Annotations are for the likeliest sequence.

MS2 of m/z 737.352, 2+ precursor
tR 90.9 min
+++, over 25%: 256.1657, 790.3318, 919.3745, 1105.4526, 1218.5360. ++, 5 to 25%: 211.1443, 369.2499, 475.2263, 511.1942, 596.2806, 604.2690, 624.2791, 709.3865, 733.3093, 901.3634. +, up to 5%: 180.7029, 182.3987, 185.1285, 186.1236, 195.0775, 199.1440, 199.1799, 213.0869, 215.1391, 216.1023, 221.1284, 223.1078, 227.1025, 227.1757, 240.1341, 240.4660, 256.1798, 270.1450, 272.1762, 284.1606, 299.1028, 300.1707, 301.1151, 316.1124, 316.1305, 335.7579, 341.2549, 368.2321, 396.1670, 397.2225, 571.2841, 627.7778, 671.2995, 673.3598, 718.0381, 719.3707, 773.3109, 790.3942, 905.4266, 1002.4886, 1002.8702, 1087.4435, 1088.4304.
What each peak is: 475.2263 (y4+) | 604.2690 (y5+ +E) | 733.3093 (y6+ +E) | 790.3318 (y7+ +G) | 919.3745 (y8+ +E) | 1105.4526 (y9+ +W) | 1218.5360 (y10+ +I) | 256.1657 (b3+ +AAI) | 369.2499 (b4+ +I) | 773.3109 (y7-NH3+) | 901.3634 (y8-H2O+) | 1087.4435 (y9-H2O+) | 1088.4304 (y9-NH3+) | 341.2549 (a4+) | 185.1285 (int(AI)) | 199.1799 (int(II-CO)) | 227.1757 (int(II)) | 272.1762 (int(IW-CO)) | 300.1707 (int(IW)) | 301.1151 (int(EGN)) | 316.1124 (int(EGE)) | 316.1305 (int(WE))
Rank 1: AAIIWEGEEGNER (near certain)
Modifications: none
Chemical formula: C63H96N18O23
Calculated mass: 1472.6896 Da
Intensity explained: 74%
From protein: Acetyl-coenzyme A synthetase (acsA, Q8KBY0)
Protein positions: 108-120
Protein's organism: Chlorobaculum tepidum
Order taken from the database: A1-I3, G10-R13

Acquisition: Source species: Chlorobaculum tepidum TLS. Conditions of this sample: material: whole cell lysate; time: 40 hours post incubation. Protease used: trypsin. Spectra were acquired by HCD fragmentation.